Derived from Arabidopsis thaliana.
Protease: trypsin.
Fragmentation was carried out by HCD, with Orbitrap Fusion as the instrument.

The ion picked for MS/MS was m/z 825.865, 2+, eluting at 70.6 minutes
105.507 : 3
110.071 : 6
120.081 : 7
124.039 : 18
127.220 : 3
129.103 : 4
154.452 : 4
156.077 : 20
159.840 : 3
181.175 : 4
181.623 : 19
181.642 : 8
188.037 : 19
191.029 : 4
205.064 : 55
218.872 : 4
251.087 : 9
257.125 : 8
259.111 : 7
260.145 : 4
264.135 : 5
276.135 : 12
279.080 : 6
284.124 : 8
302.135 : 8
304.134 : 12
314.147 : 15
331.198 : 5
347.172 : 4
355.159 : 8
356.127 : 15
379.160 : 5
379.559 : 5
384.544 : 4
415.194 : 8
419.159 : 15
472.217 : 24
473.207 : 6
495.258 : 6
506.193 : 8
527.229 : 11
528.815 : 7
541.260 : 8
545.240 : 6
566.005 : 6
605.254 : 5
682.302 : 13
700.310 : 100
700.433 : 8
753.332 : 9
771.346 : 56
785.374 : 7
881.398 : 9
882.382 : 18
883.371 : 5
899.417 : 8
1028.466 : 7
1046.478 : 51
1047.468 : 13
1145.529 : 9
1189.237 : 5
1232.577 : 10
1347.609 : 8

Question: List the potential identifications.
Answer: GM(ox)VDSVFQAPMGTGTH
Estimated probability: 99%
Other candidates: -

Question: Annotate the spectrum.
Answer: 700.310 = y7; 771.346 = y8; 205.064 = b2; 1046.478 = y10; 472.217 = y5; 156.077 = y1; 882.382 = y9-NH3; 419.159 = b4; 314.147 = y3; 682.302 = y7-H2O; 304.134 = b3; 276.135 = a3; 1232.577 = y12; 881.398 = y9-H2O; 753.332 = y8-H2O; 541.260 = b6-CH4SO; 415.194 = y4; 257.125 = y2; 355.159 = b4-CH4SO; 506.193 = b5; 302.135 = int. VDS; 899.417 = y9; 1347.609 = y13; 284.124 = int. VDS-H2O; 1028.466 = y10-H2O; 120.081 = immonium F; 110.071 = immonium H; 545.240 = int. PMGTGT; 605.254 = b6; 347.172 = int. FQA

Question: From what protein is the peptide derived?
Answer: Ribulose bisphosphate carboxylase/oxygenase activase, chloroplastic (RCA, P10896), residues 90 to 105 (not unique: other genes encoding it, 1).

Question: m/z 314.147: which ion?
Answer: The signal at m/z 314.147 corresponds to y3, namely the last 3 residues (GTH), charge 1+.